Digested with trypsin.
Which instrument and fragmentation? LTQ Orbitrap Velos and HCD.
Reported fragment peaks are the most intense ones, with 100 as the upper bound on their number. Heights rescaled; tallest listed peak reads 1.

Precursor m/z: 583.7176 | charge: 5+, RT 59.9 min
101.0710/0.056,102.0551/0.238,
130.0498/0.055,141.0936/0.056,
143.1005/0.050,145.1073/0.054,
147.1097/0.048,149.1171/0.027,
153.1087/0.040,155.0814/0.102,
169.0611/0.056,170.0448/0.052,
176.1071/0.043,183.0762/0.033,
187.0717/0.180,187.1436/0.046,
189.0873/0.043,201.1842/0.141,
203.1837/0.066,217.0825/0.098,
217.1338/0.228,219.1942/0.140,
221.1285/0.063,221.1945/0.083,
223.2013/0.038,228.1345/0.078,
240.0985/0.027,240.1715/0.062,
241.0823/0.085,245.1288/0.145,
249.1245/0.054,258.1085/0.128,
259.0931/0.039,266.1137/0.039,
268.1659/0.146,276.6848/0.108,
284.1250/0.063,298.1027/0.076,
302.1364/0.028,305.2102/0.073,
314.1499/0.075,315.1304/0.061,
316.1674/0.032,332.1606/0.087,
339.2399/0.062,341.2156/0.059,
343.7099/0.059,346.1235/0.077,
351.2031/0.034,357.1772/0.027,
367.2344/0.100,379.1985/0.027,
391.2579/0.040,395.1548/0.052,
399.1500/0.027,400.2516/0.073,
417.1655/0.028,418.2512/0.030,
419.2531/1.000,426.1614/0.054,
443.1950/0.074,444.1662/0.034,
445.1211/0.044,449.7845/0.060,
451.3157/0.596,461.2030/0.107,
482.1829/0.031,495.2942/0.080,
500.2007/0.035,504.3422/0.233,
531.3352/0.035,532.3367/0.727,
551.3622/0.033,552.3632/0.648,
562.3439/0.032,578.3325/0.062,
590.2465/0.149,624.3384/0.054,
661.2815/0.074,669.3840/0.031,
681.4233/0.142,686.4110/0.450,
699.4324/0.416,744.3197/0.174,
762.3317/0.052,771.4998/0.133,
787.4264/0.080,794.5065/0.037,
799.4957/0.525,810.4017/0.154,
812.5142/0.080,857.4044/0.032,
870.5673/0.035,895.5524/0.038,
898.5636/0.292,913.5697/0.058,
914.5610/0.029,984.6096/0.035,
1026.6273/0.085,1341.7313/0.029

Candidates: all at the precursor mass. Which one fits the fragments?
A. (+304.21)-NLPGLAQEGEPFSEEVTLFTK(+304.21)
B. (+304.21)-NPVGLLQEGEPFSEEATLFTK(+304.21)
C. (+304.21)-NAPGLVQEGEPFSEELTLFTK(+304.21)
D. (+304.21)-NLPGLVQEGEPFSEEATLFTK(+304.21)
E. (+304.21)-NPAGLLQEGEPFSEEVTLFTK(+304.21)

D
Compare the matched b and y ions: 11 for A, 12 for B, 11 for C, 15 for D and 8 for E.

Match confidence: 99%
Labelled peaks: y1+ at 451.3157, y2+ at 552.3632, y2++ at 276.6848, y3+ at 699.4324, y4+ at 812.5142, y5+ at 913.5697, y6+ at 984.6096, y11++ at 787.4264, b1+ at 419.2531, b2+ at 532.3367, b4+ at 686.4110, b5+ at 799.4957, b6+ at 898.5636, b7+ at 1026.6273, b10+ at 1341.7313, y3-H2O+ at 681.4233, y3-H2O++ at 341.2156, y4-H2O+ at 794.5065, y5-H2O+ at 895.5524, b4-NH3+ at 669.3840, a1+ at 391.2579, a2+ at 504.3422, a5+ at 771.4998, a6+ at 870.5673, internal PG at 155.0814, internal EG-H2O at 169.0611, internal EG at 187.0717, internal SE-CO at 189.0873, internal SE at 217.0825, internal PF-CO at 217.1338, internal FT-CO at 221.1285, internal VQ at 228.1345, internal QE-H2O at 240.0985, internal EE-H2O at 241.0823, internal PF at 245.1288, internal FT at 249.1245, internal QE at 258.1085, internal EE at 259.0931, internal GEP-H2O at 266.1137, internal LPG at 268.1659, internal GEP at 284.1250, internal EAT at 302.1364, internal PFS-H2O at 314.1499, internal QEG at 315.1304, internal PFS at 332.1606, internal SEE at 346.1235, internal VQE at 357.1772, internal PGLV at 367.2344, internal SEEA at 417.1655, internal QEGE at 444.1662, internal EPFS at 461.2030, internal PGLVQ at 495.2942, internal PFSEE at 590.2465, internal PGLVQE at 624.3384, internal PFSEEA at 661.2815, imm. Q at 101.0710, imm. E at 102.0551, tag ion at 305.2102, y5+ isotope at 914.5610